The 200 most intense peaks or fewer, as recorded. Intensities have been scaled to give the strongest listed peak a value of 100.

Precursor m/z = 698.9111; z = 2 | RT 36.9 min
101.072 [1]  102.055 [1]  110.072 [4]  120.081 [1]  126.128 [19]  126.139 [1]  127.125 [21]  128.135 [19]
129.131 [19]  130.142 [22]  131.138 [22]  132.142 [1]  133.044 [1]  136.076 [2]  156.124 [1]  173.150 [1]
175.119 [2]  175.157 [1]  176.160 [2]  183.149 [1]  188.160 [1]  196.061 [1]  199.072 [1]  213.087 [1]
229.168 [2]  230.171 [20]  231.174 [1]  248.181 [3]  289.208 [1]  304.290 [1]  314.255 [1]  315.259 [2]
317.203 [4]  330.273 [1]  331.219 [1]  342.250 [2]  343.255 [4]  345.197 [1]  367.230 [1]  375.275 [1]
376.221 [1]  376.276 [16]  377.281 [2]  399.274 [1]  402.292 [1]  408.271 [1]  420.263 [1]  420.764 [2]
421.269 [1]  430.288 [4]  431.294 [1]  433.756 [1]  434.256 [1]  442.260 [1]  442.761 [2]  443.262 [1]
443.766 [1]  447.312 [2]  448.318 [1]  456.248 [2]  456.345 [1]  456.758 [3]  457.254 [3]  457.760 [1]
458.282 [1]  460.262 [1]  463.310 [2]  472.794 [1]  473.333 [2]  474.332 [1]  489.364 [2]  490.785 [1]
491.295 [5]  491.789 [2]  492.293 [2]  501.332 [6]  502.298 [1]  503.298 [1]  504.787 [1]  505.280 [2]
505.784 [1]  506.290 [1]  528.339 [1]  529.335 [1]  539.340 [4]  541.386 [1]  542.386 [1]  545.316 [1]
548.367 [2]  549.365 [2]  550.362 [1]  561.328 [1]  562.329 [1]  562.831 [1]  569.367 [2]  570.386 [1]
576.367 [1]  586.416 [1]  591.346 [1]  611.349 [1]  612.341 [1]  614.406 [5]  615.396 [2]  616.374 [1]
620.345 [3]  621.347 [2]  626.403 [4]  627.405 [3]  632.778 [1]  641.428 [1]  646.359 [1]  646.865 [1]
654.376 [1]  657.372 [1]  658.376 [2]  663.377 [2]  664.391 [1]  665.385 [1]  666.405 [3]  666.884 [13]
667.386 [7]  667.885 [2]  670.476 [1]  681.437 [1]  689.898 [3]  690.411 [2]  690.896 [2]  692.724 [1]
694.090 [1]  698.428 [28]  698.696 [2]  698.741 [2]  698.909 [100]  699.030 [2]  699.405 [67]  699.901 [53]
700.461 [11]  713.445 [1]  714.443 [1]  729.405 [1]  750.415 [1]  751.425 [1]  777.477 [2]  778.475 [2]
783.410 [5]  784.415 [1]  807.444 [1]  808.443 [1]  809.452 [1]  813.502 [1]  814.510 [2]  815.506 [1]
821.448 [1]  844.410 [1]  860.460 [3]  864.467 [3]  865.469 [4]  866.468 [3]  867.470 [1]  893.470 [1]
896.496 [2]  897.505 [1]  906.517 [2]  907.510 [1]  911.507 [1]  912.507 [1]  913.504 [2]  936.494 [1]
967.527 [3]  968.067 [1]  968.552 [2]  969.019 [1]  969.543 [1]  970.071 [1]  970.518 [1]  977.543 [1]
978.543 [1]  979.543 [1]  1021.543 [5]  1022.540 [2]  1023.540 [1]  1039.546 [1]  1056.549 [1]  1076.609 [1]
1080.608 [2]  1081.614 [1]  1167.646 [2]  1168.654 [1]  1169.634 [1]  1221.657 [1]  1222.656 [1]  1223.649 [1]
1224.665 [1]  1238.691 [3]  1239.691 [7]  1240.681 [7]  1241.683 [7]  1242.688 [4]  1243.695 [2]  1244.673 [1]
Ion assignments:
376.276 → y1
620.345 → y3
783.410 → y4
896.496 → y5
967.527 → y6
1080.608 → y7
317.203 → b1
430.288 → b2
501.332 → b3
614.406 → b4
777.477 → b5
906.517 → b6
1021.543 → b7
289.208 → a1
402.292 → a2
473.333 → a3
586.416 → a4
689.898 → p-H2O^2+
698.909 → p^2+
102.055 → imm E
136.076 → imm Y
230.171 → intact tag
126.128 → reporter
127.125 → reporter
128.135 → reporter
129.131 → reporter
130.142 → reporter
131.138 → reporter
132.142 → reporter iso1
231.174 → intact tag iso1
377.281 → y1 iso1
431.294 → b2 iso1
474.332 → a3 iso1
621.347 → y3 iso1
699.405 → p^2+ iso1
699.901 → p^2+ iso2
778.475 → b5 iso1
784.415 → y4 iso1
897.505 → y5 iso1
1022.540 → b7 iso1
1023.540 → b7 iso2
1081.614 → y7 iso1
Ranked matches:
1) (tmt)-SLAIYEDK(tmt), probability 0.99
Modifications: a TMT 6/10/11-plex tag on the N-terminus and a TMT 6/10/11-plex tag on K8
Molecular formula: C58[13C]8H107N11[15N]2O19
Bonds covered: 7 of 7
Specificity: one end was not made by the enzyme
Stretches of unproven order: none

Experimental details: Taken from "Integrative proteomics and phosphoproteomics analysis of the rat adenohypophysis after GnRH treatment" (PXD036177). In terms of species, the sample is from Rattus norvegicus. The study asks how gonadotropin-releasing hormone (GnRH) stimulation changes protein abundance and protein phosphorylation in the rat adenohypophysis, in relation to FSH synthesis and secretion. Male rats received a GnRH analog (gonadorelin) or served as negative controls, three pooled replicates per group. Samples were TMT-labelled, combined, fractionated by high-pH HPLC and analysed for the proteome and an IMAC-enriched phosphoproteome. Recorded for this sample: material: adenohypophysis; multiplexed conditions: negative control and GnRH (gonadorelin) treated. The enzyme used for digestion was trypsin. Fragmentation: HCD; instrument: Q Exactive HF.